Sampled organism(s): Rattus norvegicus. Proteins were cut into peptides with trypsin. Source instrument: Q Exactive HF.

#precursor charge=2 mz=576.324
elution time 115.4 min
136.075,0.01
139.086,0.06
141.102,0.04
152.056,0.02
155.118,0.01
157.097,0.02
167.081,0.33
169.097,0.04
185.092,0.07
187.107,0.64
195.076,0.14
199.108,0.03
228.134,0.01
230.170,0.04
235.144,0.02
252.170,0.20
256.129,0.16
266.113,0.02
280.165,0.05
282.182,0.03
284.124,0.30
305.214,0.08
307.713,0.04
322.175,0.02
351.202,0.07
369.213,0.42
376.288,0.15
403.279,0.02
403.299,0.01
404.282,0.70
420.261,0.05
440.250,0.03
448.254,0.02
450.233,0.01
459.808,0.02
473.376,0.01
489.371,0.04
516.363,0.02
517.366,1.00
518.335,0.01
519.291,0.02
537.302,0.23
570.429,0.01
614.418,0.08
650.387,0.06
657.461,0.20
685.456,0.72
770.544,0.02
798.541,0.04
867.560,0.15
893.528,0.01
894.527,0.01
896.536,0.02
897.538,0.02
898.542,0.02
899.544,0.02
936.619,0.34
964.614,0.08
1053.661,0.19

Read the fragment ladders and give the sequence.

In neutral form, the 2+ precursor at m/z 576.324 has a mass of 1150.633 Da.

b series, reading in from the N-terminus, initial value a proton (1.007):
b1 404.282: +403.275 = V with the terminal +304.21
b2 517.366: +113.084 = L/I
b3 614.418: +97.052 = P
b4 685.456: +71.038 = A
b5 798.541: +113.085 = L/I
(MH+ - H2O) less the final b ion: 335.09 = an unread stretch

Reading, N- to C-terminus: (+304.21)-VLPAL[gap 335.09] (unresolved stretches are given as masses). Each L may be isoleucine.

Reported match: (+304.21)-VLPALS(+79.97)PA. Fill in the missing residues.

335.09: S(+79.97)PA, 335.088 by calculation
The peptide's calculated mass is 1150.632 Da.

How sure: 0.99
Ions assigned:
169.10,y2-H2O
187.11,y2
256.13,y3-H3PO4
282.18,int. LPA
305.21,whole tag
369.21,y4-H3PO4
376.29,a1
404.28,b1
440.25,y5-H3PO4
489.37,a2
517.37,b2
537.30,y6-H3PO4
614.42,b3
650.39,y7-H3PO4
657.46,a4
685.46,b4
770.54,a5
798.54,b5
867.56,b6-H3PO4
964.61,b7-H3PO4